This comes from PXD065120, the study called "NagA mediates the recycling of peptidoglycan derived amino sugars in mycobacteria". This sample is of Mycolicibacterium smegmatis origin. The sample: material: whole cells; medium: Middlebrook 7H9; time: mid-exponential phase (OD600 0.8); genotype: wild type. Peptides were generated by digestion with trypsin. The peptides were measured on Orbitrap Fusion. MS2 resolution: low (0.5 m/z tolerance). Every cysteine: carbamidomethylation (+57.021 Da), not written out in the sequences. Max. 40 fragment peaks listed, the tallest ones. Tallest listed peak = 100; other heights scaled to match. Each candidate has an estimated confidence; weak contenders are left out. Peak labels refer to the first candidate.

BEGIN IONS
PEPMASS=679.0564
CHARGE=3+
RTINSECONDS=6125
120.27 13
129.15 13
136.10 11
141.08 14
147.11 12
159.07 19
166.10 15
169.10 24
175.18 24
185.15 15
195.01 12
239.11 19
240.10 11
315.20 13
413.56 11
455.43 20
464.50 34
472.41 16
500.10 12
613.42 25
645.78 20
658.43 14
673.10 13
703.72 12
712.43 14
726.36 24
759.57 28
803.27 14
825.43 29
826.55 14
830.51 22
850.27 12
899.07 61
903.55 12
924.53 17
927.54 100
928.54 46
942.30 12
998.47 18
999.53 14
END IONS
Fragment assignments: 175.18 is y1 +R | 472.41 is y4 +LLA | 658.43 is y6 +AD | 759.57 is y7 +T | 830.51 is y8 +A | 927.54 is y9 +P | 464.50 is y9^2 | 998.47 is y10 +A | 500.10 is y10^2 | 712.43 is y14^2 | 613.42 is b6 | 726.36 is b7 +L | 825.43 is b8 +V | 924.53 is b9 +V | 673.10 is p-H2O^3 | 826.55 is b8 M+1 | 928.54 is y9 M+1 | 999.53 is y10 M+1
Putative peptide: IGQQADLVVIAPATADLLAR
Confidence: 99%
Formula: C90H155N25O28
Monoisotopic mass: 2034.1473 Da
Mass error: +0.0 ppm
Matched intensity: 56%
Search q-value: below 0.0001
Source protein: Coenzyme A biosynthesis bifunctional protein CoaBC (coaBC, A0QWT2)
Protein positions: 75-94
Species: Mycolicibacterium smegmatis
Neutral mass: 2034.147 Da